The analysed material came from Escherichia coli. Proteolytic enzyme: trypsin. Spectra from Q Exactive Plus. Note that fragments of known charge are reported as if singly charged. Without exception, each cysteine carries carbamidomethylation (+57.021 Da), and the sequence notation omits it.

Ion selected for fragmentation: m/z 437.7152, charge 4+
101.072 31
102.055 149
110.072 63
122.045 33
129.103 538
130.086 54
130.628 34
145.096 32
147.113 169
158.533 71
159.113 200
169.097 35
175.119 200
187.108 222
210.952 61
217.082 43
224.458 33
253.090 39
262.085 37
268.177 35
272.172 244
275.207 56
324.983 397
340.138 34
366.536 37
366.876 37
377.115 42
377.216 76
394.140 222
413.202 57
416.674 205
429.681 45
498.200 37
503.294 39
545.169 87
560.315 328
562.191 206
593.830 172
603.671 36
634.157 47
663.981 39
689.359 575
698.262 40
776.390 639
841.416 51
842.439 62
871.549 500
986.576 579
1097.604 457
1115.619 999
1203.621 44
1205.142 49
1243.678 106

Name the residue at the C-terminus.
Lysine (K).

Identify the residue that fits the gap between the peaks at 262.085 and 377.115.
Gap 115.030: aspartate (D), residue mass 115.027.

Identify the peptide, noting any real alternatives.
M[+15.9949]NDQGAEDQRQALKK
Assignment confidence: secure

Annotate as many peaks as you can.
ion	m/z
y1	147.113
y2	275.207
y7	871.549
y8	986.576
y9	1115.619
y10^2+	593.830
y11	1243.678
b2	262.085
b3	377.115
b5	562.191
y1-18	129.103
y1-17	130.086
y9-18	1097.604
b5-17	545.169
Imm-Q	101.072
Imm-E	102.055